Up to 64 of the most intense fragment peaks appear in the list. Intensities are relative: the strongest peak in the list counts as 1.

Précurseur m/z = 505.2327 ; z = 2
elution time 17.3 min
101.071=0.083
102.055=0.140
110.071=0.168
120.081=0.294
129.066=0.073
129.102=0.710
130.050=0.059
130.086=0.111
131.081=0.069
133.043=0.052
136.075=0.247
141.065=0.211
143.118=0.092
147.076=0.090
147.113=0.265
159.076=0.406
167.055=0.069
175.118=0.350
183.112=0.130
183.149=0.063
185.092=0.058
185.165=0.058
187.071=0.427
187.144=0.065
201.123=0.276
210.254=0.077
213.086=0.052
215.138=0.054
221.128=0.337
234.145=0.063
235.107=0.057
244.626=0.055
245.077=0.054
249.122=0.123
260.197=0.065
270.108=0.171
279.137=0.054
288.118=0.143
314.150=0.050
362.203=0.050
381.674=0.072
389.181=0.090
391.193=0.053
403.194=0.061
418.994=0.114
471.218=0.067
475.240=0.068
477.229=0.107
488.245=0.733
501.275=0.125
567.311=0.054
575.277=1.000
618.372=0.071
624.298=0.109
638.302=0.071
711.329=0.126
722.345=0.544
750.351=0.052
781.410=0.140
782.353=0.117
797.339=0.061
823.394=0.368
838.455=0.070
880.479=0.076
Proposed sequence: GETFSPSER, 99%
PTMs: none
Formula: C42H64N12O17
Monoisotopic mass: 1008.4512 Da
Error: -0.4 ppm
Bonds covered: 6 of 8
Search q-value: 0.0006
Protein match: Uncharacterized protein LOC116294664 isoform X1 (LOC116294664, A0A6P8HZX9)
Peak labels:
y5 575.277
y4 488.245
y6 722.345
b2 187.071
a2 159.076
y7 823.394
y1 175.118
internal-TF-CO 221.128
Imm-F 120.081
b3-H2O 270.108
b3 288.118
Imm-E 102.055
internal-TF 249.122
y4-NH3 471.218
y7-H2O²⁺ 403.194
internal-SP 185.092
internal-FS 235.107
y4²⁺ 244.626
y5-H2O²⁺ 279.137
y3 391.193

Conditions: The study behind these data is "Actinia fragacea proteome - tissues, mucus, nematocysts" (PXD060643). In terms of species, the sample is from Actinia fragacea. Recorded for this sample: extract: SDT buffer protein extract, trypsin digest. The enzyme used for digestion was trypsin. Recorded on Q Exactive HF.